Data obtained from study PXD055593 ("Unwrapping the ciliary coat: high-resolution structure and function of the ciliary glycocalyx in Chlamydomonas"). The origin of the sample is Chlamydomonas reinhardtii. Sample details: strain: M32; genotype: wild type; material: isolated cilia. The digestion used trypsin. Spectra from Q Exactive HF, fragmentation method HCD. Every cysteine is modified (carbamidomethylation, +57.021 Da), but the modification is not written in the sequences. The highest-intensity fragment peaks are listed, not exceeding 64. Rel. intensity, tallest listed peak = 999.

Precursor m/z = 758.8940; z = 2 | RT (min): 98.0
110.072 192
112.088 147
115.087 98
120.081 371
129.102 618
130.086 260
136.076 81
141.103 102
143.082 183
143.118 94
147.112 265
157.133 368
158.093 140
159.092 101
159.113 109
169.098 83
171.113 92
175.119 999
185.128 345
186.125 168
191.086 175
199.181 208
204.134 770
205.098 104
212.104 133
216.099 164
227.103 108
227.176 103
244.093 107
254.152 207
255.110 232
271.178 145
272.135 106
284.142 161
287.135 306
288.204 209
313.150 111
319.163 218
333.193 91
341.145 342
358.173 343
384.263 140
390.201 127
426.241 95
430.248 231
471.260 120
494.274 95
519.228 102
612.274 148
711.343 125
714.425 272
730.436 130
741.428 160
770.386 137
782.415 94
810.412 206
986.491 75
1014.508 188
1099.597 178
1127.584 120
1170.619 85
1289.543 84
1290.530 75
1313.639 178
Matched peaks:
  147.112 y1
  204.134 y2
  319.163 y3
  390.201 y4
  272.135 b2
  612.274 b5
  711.343 b6
  810.412 b7
  1014.508 b9
  1127.584 b10
  1313.639 b12
  129.102 y1-H2O
  130.086 y1-NH3
  186.125 y2-H2O
  255.110 b2-NH3
  782.415 a7
  1099.597 a10
  244.093 internal ADG
  341.145 internal PNE
  112.088 immonium R-NH3
  120.081 immonium F
Proposed peptide: DRPNEVVFGLADGK (0.99)
PTMs: none
Explained intensity: 40%
Bonds covered: 9 of 13
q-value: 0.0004
Protein match: Intraflagellar transport protein 172 (IFT172, Q5DM57)
Protein positions: 124-137
Protein's organism: Chlamydomonas reinhardtii
Observed mass: 1515.773 Da